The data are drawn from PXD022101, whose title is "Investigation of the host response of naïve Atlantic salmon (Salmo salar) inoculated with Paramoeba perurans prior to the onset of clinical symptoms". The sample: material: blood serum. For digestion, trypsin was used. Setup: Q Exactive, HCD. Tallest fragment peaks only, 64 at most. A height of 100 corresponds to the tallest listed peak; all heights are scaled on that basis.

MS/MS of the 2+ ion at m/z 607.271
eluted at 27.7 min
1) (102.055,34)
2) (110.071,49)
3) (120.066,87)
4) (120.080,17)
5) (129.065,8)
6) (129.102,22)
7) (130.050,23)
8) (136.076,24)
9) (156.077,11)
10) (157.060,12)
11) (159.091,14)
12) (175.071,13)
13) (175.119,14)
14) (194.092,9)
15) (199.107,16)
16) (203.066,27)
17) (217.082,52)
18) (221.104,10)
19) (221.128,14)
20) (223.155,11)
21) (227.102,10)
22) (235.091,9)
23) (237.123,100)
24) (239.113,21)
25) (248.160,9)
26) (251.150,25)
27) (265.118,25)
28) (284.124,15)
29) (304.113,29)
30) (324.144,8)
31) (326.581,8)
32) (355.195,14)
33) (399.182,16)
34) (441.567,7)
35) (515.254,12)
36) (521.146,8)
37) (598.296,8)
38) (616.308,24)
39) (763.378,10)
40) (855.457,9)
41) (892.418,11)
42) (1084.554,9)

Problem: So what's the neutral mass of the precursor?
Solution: 1212.527 Da, from (m/z − 1.00728) × 2.

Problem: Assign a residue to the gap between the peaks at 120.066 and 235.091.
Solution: Gap: 115.025 | Match: aspartate (D) | Residue mass: 115.027

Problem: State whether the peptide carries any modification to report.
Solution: No.

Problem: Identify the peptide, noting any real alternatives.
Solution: TYLHTFESDT
Probability: 0.99

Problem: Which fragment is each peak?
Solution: 102.055 = y1-H2O+ | 110.071 = H immonium | 120.066 = y1+ | 120.080 = F immonium | 136.076 = Y immonium | 175.071 = int(SD-CO) | 203.066 = int(SD) | 217.082 = y2-H2O+ | 221.104 = int(HT-H2O) | 223.155 = int(LH-CO) | 235.091 = y2+ | 237.123 = a2+ | 239.113 = int(HT) | 251.150 = int(LH) | 265.118 = b2+ | 304.113 = y3-H2O+ | 515.254 = b4+ | 598.296 = b5-H2O+ | 616.308 = b5+ | 763.378 = b6+ | 892.418 = b7+

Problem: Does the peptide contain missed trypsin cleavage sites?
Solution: There are none.

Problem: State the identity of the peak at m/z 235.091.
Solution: m/z 235.091 is labelled y2+, which refers to the last 2 residues (DT), charge 1+.

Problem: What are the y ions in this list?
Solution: y1 and y2.